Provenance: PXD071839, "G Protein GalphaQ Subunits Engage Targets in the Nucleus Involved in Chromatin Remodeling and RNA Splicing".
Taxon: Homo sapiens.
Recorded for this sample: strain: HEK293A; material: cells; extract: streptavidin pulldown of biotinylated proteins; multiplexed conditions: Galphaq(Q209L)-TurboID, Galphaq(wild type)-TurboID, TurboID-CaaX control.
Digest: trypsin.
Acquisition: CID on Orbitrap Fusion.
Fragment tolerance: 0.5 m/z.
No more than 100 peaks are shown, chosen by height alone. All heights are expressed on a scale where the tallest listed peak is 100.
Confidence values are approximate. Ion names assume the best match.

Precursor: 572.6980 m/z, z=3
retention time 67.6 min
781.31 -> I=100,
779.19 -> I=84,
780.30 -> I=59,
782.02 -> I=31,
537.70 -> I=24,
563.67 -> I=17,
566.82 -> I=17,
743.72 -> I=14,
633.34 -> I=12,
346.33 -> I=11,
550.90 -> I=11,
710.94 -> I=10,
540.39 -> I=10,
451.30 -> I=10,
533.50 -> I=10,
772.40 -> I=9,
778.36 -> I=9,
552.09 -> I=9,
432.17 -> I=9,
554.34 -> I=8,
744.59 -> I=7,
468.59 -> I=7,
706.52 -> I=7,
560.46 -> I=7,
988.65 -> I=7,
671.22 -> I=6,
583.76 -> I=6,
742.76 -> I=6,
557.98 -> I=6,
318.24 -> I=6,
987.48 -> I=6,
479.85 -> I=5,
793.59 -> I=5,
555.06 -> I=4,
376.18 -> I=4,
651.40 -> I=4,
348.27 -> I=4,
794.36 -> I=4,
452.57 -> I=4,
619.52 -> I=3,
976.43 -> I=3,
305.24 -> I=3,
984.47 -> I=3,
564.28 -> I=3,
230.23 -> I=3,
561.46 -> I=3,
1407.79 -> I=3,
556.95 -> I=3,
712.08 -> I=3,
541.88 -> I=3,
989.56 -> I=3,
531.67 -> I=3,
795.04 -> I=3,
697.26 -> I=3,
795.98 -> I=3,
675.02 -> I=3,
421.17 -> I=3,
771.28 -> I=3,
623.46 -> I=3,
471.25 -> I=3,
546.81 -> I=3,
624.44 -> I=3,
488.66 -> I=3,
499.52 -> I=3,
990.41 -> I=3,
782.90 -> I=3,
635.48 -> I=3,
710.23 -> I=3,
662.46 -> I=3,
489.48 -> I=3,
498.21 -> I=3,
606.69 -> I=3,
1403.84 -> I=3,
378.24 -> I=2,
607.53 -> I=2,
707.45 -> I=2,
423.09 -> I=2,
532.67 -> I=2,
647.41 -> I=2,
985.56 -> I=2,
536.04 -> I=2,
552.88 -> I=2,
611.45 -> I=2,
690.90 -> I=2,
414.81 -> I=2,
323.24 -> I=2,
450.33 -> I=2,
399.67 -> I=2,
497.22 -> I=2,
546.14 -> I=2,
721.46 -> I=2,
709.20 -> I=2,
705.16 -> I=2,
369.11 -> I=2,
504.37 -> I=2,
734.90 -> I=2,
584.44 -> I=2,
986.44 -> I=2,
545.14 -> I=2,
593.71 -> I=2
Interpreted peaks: [(348.27, "a1"), (376.18, "b1"), (451.30, "y1"), (533.50, "b4²⁺"), (566.82, "prec-H2O³⁺"), (633.34, "b6²⁺ or y3-H2O"), (651.40, "y3")]
Interpretation: [TMTpro]-AQK[TMTpro]ETVK[TMTpro]
Chance of being right: 0.98
Lower-ranked matches: n/a
Mods: a TMTpro tag on the N-terminus, a TMTpro tag on K3 and a TMTpro tag on K7 | Chemical formula: C58[13C]21H137N13[15N]6O21 | Theoretical neutral mass: 1715.0763 Da | Precursor error: -2.4 ppm | Matched intensity: 8% | Cleavages seen: 3 of 6 | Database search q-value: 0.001 | Precursor neutral mass: 1715.072 Da